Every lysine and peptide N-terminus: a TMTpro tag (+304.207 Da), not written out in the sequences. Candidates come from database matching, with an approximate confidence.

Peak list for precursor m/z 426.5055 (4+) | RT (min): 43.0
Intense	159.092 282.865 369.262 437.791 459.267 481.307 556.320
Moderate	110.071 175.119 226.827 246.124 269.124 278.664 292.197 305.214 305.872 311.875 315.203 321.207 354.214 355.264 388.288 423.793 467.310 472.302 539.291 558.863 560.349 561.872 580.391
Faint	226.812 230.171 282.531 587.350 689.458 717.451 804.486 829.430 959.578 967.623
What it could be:
- KHSWPGNIR	0.99
Modifications: only the fixed ones | Theoretical neutral mass: 1701.9924 Da | Intensity explained: 69% | Bond coverage: 6 of 8 | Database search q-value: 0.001 | Protein: Probable transcriptional regulatory protein zraR (Bd3360, Q6MI19) | Residues: 349-357 | Taxon: Bdellovibrio bacteriovorus | Neutral mass: 1701.993 Da
Annotation:
y5	556.320
b1^2+	369.262
b3^2+	481.307
b2^2+	437.791
immonium W	159.092
y4	459.267
y5^2+	278.664
b2^3+	292.197
immonium H	110.071
b3-H2O^2+	472.302
b3^3+	321.207
y1	175.119
internal PGN	269.124
y5-NH3	539.291
intact tag	305.214
y7	829.430

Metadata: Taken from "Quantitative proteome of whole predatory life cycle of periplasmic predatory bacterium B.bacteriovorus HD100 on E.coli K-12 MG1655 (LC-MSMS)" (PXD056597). Organism(s): Bdellovibrio bacteriovorus HD100. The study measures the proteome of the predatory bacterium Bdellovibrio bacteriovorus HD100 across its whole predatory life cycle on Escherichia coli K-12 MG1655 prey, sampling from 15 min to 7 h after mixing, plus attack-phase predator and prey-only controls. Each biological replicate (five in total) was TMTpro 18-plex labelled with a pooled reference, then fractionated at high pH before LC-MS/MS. Sample conditions: strain: HD100 and K-12 MG1655; material: cell pellet; genotype: wild type; medium: Ca/HEPES buffer. Peptides were produced with trypsin as the protease. Which instrument? Orbitrap Fusion Lumos.